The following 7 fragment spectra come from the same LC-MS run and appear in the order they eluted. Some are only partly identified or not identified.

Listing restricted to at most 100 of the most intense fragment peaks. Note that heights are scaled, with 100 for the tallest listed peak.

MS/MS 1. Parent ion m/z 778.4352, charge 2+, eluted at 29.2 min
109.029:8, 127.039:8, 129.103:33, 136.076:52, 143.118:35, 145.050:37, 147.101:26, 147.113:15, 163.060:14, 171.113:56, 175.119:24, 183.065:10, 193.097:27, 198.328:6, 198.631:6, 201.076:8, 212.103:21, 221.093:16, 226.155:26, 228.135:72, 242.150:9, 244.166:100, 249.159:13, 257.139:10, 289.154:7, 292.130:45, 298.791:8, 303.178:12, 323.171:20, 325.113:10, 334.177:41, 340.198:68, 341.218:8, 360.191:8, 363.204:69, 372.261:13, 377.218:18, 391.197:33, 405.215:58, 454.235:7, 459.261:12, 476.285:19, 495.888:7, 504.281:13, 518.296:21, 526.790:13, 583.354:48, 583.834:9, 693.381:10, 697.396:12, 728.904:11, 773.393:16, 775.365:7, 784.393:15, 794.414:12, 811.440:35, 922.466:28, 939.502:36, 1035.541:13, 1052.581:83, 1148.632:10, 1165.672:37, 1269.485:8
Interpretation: VAGYLLQNNPNKPK - almost certain, 99%
Mods: none; Monoisotopic mass: 1554.8518 Da; Error: +2.6 ppm; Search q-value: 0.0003; Protein: Nucleoside diphosphate kinase 6 (CHLRE_16g654300v5, Q69B19); Residues: 188-201; Protein's organism: Chlamydomonas reinhardtii
Peak identities: 129.10 = y1-H2O, 136.08 = imm. Y, 143.12 = a2, 147.11 = y1, 171.11 = b2, 193.10 = int. GY-CO, 212.10 = int. NP, 221.09 = int. GY, 226.16 = y2-H2O, 228.14 = b3, 242.15 = int. LQ, 244.17 = y2, 292.13 = int. AGY, 334.18 = int. GYL, 340.20 = int. PNK, 363.20 = a4, 372.26 = y3, 391.20 = b4, 405.22 = int. AGYL, 476.29 = a5, 504.28 = b5, 518.30 = int. YLLQ, 526.79 = y9++, 583.35 = y5, 693.38 = y12++, 697.40 = y6, 728.90 = y13++, 794.41 = y7-NH3, 811.44 = y7, 922.47 = y8-NH3, 939.50 = y8, 1052.58 = y9, 1148.63 = y10-NH3, 1165.67 = y10

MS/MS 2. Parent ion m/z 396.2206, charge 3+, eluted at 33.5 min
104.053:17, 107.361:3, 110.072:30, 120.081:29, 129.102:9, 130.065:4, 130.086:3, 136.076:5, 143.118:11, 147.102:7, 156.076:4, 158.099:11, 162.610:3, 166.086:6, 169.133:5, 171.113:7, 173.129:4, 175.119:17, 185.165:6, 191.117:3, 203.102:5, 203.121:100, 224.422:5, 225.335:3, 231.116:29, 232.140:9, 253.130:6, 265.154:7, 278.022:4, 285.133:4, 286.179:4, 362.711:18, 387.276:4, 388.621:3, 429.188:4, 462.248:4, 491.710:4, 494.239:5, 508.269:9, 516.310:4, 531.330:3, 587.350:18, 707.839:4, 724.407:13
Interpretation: VASGFHAEVLR picked at isotope +1 - almost certain, 99%
Mods: none; Monoisotopic mass: 1184.6302 Da; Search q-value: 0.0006; Protein: Dynein heavy chain (CHLRE_01g021950v5, A0A2K3E6A9); Residues: 924-934; Protein's organism: Chlamydomonas reinhardtii
Peak identities: 110.07 = imm. H, 120.08 = imm. F, 143.12 = a2, 171.11 = b2, 175.12 = y1, 362.71 = y6++, 387.28 = y3, 429.19 = int. SGFH, 508.27 = y9++, 516.31 = y4, 587.35 = y5, 724.41 = y6

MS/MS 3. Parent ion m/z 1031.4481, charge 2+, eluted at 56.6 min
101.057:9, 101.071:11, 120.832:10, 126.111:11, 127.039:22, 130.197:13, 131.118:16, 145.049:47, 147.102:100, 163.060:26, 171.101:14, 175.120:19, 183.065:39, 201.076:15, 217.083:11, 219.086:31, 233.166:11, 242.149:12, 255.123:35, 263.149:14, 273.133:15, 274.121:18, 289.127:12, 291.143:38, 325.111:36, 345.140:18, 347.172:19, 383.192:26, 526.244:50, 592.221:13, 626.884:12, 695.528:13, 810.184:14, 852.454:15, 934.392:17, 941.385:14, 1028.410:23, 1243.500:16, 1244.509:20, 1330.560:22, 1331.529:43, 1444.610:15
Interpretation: LC[Carbamidomethyl]SEQLSSQSHYDYGMR picked at isotope +1 - more likely than not, 70%; or LC[Carbamidomethyl]SEQLSSQ[Deamidated]SHYDYGMR - less likely, 20%
Either deamidation, or the instrument picked a heavier isotope.
Protein: Dynein axonemal heavy chain 7 (CHLRE_05g244250v5, A0A2K3DSC5); Residues: 1767-1783; Protein's organism: Chlamydomonas reinhardtii
Peak identities (first sequence): 101.07 = imm. Q, 175.12 = y1, 274.12 = b2, 526.24 = y4, 941.39 = y7, 1028.41 = y8, 1243.50 = y10, 1244.51 = y10 13C, 1330.56 = y11

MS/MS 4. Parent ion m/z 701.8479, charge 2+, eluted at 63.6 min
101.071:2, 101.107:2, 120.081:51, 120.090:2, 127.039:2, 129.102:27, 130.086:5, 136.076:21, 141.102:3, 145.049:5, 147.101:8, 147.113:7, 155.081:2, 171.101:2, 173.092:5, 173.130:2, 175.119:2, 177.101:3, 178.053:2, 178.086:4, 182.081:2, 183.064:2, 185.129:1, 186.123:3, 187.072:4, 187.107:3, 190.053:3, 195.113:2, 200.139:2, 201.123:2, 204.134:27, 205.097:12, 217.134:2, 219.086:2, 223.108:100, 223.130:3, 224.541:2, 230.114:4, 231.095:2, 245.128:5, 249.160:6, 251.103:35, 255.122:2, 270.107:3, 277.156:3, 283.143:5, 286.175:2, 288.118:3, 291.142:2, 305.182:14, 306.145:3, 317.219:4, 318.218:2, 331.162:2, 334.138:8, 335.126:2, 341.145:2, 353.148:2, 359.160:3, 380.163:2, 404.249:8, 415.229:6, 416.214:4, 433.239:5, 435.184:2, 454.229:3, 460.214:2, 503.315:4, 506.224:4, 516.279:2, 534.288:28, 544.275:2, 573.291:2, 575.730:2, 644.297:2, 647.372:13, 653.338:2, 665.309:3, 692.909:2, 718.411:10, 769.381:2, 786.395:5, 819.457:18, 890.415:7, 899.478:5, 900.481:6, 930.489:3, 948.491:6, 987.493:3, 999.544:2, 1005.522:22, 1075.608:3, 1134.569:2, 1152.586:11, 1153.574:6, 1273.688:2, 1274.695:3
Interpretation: SYFGETAITQTGK - almost certain, 99%
Mods: none; Monoisotopic mass: 1401.6776 Da; Error: +2.6 ppm; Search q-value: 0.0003; Protein: cGMP-dependent protein kinase (CPKG1, Q695H0); Residues: 495-507; Protein's organism: Chlamydomonas reinhardtii
Peak identities: 101.07 = imm. Q, 101.11 = imm. K, 120.08 = imm. F, 129.10 = y1-H2O, 130.09 = y1-NH3, 136.08 = imm. Y, 147.11 = y1, 155.08 = int. TA-H2O, 173.09 = int. TA, 177.10 = int. FG-CO, 185.13 = int. AI, 186.12 = y2-H2O, 187.07 = int. GE, 187.11 = y2-NH3, 204.13 = y2, 205.10 = int. FG, 223.11 = a2, 230.11 = int. TQ, 231.10 = int. ET, 251.10 = b2, 270.11 = int. GET-H2O, 286.18 = int. TAI, 288.12 = int. GET, 305.18 = y3, 331.16 = int. TQT, 334.14 = int. FGE, 380.16 = b3-H2O, 415.23 = y4-H2O, 416.21 = y4-NH3, 433.24 = y4, 516.28 = y5-H2O, 534.29 = y5, 647.37 = y6, 718.41 = y7, 819.46 = y8, 930.49 = y9-H2O, 948.49 = y9, 1005.52 = y10, 1134.57 = y11-H2O, 1152.59 = y11

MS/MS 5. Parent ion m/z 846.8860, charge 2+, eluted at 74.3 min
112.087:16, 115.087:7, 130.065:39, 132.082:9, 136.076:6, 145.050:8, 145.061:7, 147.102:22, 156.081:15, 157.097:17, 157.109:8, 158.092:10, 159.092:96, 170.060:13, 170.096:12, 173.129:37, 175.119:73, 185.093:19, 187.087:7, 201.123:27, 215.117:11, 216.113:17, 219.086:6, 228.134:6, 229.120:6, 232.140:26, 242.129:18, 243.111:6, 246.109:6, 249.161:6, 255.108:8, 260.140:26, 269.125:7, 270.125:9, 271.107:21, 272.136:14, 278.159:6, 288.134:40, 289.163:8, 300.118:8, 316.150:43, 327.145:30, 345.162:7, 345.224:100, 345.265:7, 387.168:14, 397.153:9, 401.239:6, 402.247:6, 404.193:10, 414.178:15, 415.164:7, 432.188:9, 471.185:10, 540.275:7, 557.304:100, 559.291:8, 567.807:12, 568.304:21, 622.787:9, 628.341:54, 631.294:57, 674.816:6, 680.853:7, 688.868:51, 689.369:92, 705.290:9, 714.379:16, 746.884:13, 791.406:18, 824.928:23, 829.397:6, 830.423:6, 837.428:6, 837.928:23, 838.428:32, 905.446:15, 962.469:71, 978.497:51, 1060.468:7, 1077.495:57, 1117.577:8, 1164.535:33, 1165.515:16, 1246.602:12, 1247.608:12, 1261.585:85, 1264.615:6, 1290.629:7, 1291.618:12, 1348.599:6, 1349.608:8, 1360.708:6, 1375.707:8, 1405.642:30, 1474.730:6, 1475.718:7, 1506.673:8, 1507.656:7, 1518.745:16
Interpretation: WTGSPSN[Deamidated]GNYAPDLGR - almost certain, 99%
Mods: deamidation on N7; Monoisotopic mass: 1691.7540 Da; Error: +2.1 ppm; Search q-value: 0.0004; Protein: Uncharacterized protein (CHLRE_02g077850v5, A0A2K3E0A7); Residues: 672-687; Protein's organism: Chlamydomonas reinhardtii
Peak identities: 112.09 = imm. R-NH3, 136.08 = imm. Y, 145.06 = int. GS, 157.10 = int. SP-CO, 157.11 = y1-H2O, 158.09 = y1-NH3, 159.09 = imm. W, 175.12 = y1, 185.09 = int. SP, 201.12 = int. DL-CO, 215.12 = y2-NH3, 229.12 = int. DL, 232.14 = y2, 246.11 = int. TGS, 260.14 = a2, 270.13 = b2-H2O, 288.13 = b2, 300.12 = int. PSN[Deamidated], 327.15 = b3-H2O, 345.22 = y3, 404.19 = a4, 414.18 = b4-H2O, 432.19 = b4, 471.19 = int. PSN[Deamidated]GN, 540.28 = y5-NH3, 557.30 = y5, 622.79 = y12-NH3++, 628.34 = y6, 631.29 = y12++, 674.82 = y13++, 791.41 = y7, 905.45 = y8, 962.47 = y9, 1060.47 = y10-NH3, 1077.50 = y10, 1164.54 = y11, 1261.59 = y12, 1348.60 = y13, 1349.61 = y13 13C, 1405.64 = y14, 1506.67 = y15

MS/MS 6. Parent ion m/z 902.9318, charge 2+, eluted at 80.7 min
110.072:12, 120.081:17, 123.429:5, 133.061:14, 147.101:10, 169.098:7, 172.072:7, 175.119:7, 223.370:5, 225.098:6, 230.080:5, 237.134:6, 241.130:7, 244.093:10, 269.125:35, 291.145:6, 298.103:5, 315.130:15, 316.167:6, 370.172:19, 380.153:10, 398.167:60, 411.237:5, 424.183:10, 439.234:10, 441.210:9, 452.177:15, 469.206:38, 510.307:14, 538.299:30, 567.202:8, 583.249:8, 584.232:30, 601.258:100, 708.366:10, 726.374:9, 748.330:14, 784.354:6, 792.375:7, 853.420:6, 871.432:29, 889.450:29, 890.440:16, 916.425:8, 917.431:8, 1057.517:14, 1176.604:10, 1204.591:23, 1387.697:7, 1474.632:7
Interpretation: LTSHVSTYPAFPGNEAN - highly likely, 90%
Mods: none; Monoisotopic mass: 1803.8428 Da; Error: +3.5 ppm; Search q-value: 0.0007; Protein: Flagellar radial spoke protein 4 (RSP4, Q01656); Residues: 253-269; Protein's organism: Chlamydomonas reinhardtii
Peak identities: 110.07 = imm. H, 120.08 = imm. F, 133.06 = y1, 169.10 = int. PA, 172.07 = int. GN, 225.10 = int. SH, 237.13 = int. HV, 244.09 = int. NE, 269.13 = int. PGN, 315.13 = y3-H2O, 316.17 = int. PAF, 398.17 = int. PGNE, 411.24 = a4, 439.23 = b4, 469.21 = int. PGNEA, 510.31 = a5, 538.30 = b5, 583.25 = y6-H2O, 584.23 = y6-NH3, 601.26 = y6, 708.37 = b7-H2O, 726.37 = b7, 748.33 = y7, 792.38 = b15-H2O++, 871.43 = b8-H2O, 889.45 = b8, 916.43 = y9, 917.43 = y9 13C, 1057.52 = b10, 1176.60 = a11, 1204.59 = b11

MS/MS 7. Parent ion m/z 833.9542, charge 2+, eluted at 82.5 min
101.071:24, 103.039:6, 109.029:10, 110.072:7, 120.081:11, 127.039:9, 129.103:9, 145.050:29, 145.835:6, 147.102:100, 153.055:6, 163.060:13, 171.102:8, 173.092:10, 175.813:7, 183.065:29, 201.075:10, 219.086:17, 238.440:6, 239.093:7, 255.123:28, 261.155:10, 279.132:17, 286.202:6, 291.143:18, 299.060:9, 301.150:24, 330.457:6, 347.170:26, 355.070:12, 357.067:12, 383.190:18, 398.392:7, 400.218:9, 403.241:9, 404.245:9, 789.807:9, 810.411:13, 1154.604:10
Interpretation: TAQVLTNKPAFSFGGK picked at isotope +1 - highly likely, 90%
Mods: none; Monoisotopic mass: 1664.8886 Da; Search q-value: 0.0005; Protein: Uncharacterized protein (CHLRE_12g508100v5, A8IK96); Residues: 79-94; Protein's organism: Chlamydomonas reinhardtii
Peak identities: 101.07 = imm. Q, 120.08 = imm. F, 129.10 = y1-H2O, 173.09 = b2, 261.16 = y3, 301.15 = b3, 383.19 = b4-NH3, 400.22 = b4, 810.41 = y8

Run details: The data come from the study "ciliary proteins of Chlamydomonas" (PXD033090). Sample species: Chlamydomonas reinhardtii. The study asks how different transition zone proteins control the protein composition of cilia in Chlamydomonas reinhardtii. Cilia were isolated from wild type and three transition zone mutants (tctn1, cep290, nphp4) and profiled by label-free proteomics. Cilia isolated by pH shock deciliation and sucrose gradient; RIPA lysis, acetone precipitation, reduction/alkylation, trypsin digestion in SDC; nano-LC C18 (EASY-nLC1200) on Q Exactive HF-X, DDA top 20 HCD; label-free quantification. Digested with trypsin. Ions fragmented via HCD.